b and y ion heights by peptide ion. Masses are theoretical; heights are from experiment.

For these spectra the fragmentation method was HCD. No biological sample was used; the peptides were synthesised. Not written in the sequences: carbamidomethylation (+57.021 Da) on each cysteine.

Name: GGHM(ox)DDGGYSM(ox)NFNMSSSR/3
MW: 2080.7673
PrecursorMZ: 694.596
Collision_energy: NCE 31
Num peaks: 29
115.050 9 b2
175.119 68 y1
252.109 24 b3
262.151 22 y2
349.183 35 y3
372.124 2 b8^2+
399.145 10 b4
414.687 2 y7^2+
436.215 76 y4
453.656 15 b9^2+
497.172 8 b10^2+
514.171 9 b5
567.255 81 y5
570.690 5 b11^2+
588.742 10 y10^2+
627.711 3 b12^2+
629.198 19 b6
681.298 100 y6
686.220 2 b7
701.245 4 b13^2+
743.241 39 b8
823.787 2 b15^2+
828.367 34 y7
842.322 4 y15^2+
906.305 38 b9
942.410 32 y8
993.337 12 b10
1089.445 16 y9
1176.477 5 y10

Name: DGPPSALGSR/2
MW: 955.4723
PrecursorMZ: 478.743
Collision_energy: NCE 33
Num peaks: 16
173.056 2 b2
175.119 5 y1
262.151 1 y2
270.108 5 b3
319.172 8 y3
344.193 21 y7^2+
367.161 1 b4
392.719 48 y8^2+
432.257 8 y4
454.193 1 b5
503.294 10 y5
525.230 1 b6
590.326 23 y6
687.378 100 y7
784.431 5 y8
841.453 1 y9

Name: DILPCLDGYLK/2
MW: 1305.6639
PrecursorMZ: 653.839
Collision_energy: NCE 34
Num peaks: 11
147.113 7 y1
229.118 25 b2
260.197 4 y2
298.158 3 y5^2+
480.282 6 y4
483.242 3 y8^2+
595.309 3 y5
599.286 2 b5
708.393 3 y6
868.423 3 y7
965.476 100 y8

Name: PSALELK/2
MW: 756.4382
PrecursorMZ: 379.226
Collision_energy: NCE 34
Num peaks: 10
147.113 100 y1
185.092 23 b2
256.129 42 b3
260.197 85 y2
369.213 17 b4
389.239 20 y3
498.256 10 b5
502.324 18 y4
573.361 18 y5
660.393 62 y6

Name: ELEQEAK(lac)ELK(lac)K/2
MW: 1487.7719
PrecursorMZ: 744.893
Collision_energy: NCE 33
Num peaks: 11
147.113 42 y1
243.134 39 b2
347.229 71 y2
372.177 14 b3
460.313 41 y3
589.356 89 y4
789.472 74 y5
860.509 100 y6
989.551 94 y7
1117.610 47 y8
1246.652 55 y9

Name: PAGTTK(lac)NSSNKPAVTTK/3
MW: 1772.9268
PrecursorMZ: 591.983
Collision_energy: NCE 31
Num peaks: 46
147.113 49 y1
169.097 99 b2
175.108 6 y3^2+
226.119 36 b3
248.160 36 y2
260.160 1 y5^2+
308.687 5 y6^2+
314.669 2 b6^2+
327.166 10 b4
349.208 57 y3
371.690 4 b7^2+
372.734 3 y7^2+
415.206 11 b8^2+
428.214 6 b5
429.756 2 y8^2+
448.277 10 y4
458.722 1 b9^2+
473.272 2 y9^2+
515.744 1 b10^2+
516.788 5 y10^2+
519.314 8 y5
573.809 10 y11^2+
579.791 1 b11^2+
616.366 100 y6
628.330 12 b6
663.836 4 b13^2+
673.867 19 y12^2+
713.370 6 b14^2+
724.391 25 y13^2+
742.373 6 b7
744.461 14 y7
763.894 2 b15^2+
774.915 15 y14^2+
803.426 94 y15^2+
829.405 3 b8
838.944 90 y16^2+
858.504 12 y8
916.437 3 b9
945.536 12 y9
1030.480 6 b10
1032.568 13 y10
1146.611 20 y11
1158.575 3 b11
1326.665 1 b13
1346.727 5 y12
1447.775 1 y13

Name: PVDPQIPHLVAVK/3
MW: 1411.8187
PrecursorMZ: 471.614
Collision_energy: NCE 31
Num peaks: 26
147.113 100 y1
159.113 5 y3^2+
197.128 32 b2
246.181 6 y2
265.189 1 y5^2+
312.155 36 b3
317.218 17 y3
333.719 3 y6^2+
382.245 10 y7^2+
409.208 1 b4
416.287 7 y4
442.735 13 b8^2+
499.277 9 b9^2+
529.371 6 y5
537.267 14 b5
548.811 5 b10^2+
551.343 28 y10^2+
584.330 11 b11^2+
608.856 8 y11^2+
650.351 12 b6
658.390 6 y12^2+
666.430 4 y6
763.482 63 y7
876.567 5 y8
1004.625 1 y9
1101.678 1 y10

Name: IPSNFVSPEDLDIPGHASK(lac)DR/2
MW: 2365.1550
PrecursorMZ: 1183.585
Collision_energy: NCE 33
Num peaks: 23
175.119 27 y1
211.144 8 b2
298.176 4 b3
412.219 9 b4
559.287 20 b5
577.294 10 y4
648.331 11 y5
658.356 12 b6
745.388 6 b7
785.390 5 y6
811.394 7 y14^2+
842.411 6 y7
854.910 4 y15^2+
939.464 100 y8
1052.548 59 y9
1127.043 5 y20^2+
1167.575 16 y10
1280.659 22 y11
1314.621 8 b12
1524.729 6 y13
1621.782 47 y14
1708.814 37 y15
1807.882 13 y16